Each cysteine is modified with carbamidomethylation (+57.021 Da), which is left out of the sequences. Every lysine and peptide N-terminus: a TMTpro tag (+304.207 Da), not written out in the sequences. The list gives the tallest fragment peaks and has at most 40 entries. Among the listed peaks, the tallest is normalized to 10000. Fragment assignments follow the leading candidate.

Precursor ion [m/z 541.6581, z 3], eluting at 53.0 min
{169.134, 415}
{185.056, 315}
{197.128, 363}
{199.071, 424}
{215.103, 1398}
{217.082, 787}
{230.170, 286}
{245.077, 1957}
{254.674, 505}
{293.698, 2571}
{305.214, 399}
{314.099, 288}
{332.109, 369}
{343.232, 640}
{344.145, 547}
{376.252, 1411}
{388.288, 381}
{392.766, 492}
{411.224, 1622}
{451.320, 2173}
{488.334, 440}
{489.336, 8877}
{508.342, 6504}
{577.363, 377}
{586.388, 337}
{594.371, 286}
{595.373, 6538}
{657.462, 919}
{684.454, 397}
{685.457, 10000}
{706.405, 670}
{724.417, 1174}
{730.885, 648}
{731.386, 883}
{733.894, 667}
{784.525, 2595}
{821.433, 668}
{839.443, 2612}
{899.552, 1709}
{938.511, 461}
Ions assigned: 451.320 [y(1)] | 508.342 [y(2)] | 254.674 [y(2)^2+] | 595.373 [y(3)] | 724.417 [y(4)] | 839.443 [y(5)] | 938.511 [y(6)] | 376.252 [b(1)] | 489.336 [b(2)] | 586.388 [b(3)] | 685.457 [b(4)] | 784.525 [b(5)] | 899.552 [b(6)] | 577.363 [y(3)-H2O] | 706.405 [y(4)-H2O] | 821.433 [y(5)-H2O] | 411.224 [y(5)-H2O^2+] | 657.462 [a(4)] | 169.134 [internal PV-CO] | 197.128 [internal PV] | 199.071 [internal ES-H2O] | 215.103 [internal VD] | 217.082 [internal ES] | 245.077 [internal DE] | 314.099 [internal DES-H2O] | 332.109 [internal DES] | 344.145 [internal VDE] | 305.214 [whole tag]
Suggested sequence: ALPVVDESGK (confidence 0.99)
Molecular formula: C60[13C]14H125N13[15N]4O22; Intensity explained: 88%; Neutral mass: 1621.952 Da; Specificity: one end was not made by the enzyme

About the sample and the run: Derived from Mus musculus. The sample: extract: streptavidin-enriched biotinylated proteins; fraction: fraction 5. Protease: trypsin. The data were collected using HCD fragmentation.